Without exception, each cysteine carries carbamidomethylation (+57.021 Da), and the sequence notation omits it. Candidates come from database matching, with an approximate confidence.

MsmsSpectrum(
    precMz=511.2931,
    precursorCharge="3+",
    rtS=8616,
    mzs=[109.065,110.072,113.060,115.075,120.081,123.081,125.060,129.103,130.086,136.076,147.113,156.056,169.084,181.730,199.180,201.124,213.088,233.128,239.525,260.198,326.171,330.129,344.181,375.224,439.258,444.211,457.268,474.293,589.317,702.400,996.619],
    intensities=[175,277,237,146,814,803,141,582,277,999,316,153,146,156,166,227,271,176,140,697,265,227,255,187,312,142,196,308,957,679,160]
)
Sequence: ETLILPYLDVDLK, probability 0.99
Modifications: none
Calculated mass: 1530.8545 Da
Explained intensity: 62%
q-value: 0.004
Organism: Mytilus edulis
Explained peaks: 147.11 [y(1)], 260.20 [y(2)], 375.22 [y(3)], 474.29 [y(4)], 589.32 [y(5)], 702.40 [y(6)], 344.18 [b(3)], 457.27 [b(4)], 129.10 [y(1)-H2O], 130.09 [y(1)-NH3], 213.09 [b(2)-H2O], 326.17 [b(3)-H2O], 439.26 [b(4)-H2O], 330.13 [int(DVD)], 136.08 [immonium Y]

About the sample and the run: Taxon: Mytilus edulis. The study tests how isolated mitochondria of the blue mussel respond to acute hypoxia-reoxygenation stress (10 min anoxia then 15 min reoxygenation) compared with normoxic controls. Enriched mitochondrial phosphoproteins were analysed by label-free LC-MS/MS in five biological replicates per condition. Enzyme: trypsin. The mass spectrometer was Q Exactive.